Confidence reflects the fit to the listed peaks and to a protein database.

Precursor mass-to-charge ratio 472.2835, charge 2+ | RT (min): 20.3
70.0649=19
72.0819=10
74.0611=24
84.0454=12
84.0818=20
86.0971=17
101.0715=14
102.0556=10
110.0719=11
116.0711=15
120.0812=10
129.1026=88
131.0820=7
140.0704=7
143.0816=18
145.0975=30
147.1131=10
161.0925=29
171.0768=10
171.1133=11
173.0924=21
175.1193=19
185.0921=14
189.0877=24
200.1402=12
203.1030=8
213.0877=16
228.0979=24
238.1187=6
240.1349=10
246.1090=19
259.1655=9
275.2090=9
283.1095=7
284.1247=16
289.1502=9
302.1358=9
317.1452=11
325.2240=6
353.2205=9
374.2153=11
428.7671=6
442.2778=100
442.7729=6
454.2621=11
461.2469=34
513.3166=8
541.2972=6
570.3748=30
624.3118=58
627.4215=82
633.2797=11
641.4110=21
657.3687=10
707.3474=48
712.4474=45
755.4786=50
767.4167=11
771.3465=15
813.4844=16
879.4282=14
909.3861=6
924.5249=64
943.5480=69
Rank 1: STGAPAAIKK
Probability correct: 0.99
Modified residues: none
Molecular formula: C41H74N12O13
Precursor error: +2.8 ppm
Matched intensity: 34%
Bonds covered: 6 of 9
Protein's organism: Homo sapiens
Neutral mass: 942.552 Da
Residues whose order the peaks leave open: P5-I8
Identified fragments: y1-18 = 129.1026, y6 = 627.4215, y8 = 755.4786, a2 = 161.0925, b3-18 = 228.0979, b2 = 189.0877, Imm-T = 74.0611, Imm-K-17 = 84.0818, Imm-P = 70.0649, b3 = 246.1090, Imm-L/I = 86.0971, b4 = 317.1452, y1 = 147.1131, b2-18 = 171.0768, internal-APA = 240.1349, a4 = 289.1502, internal-PAAI = 353.2205, y2 = 275.2090, y9^2 = 428.7671

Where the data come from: Species of origin: Homo sapiens. Conditions of this sample: extract: MHC class I immunoprecipitated peptides. Enzyme: none (no digestion step). Acquired on orbitrap.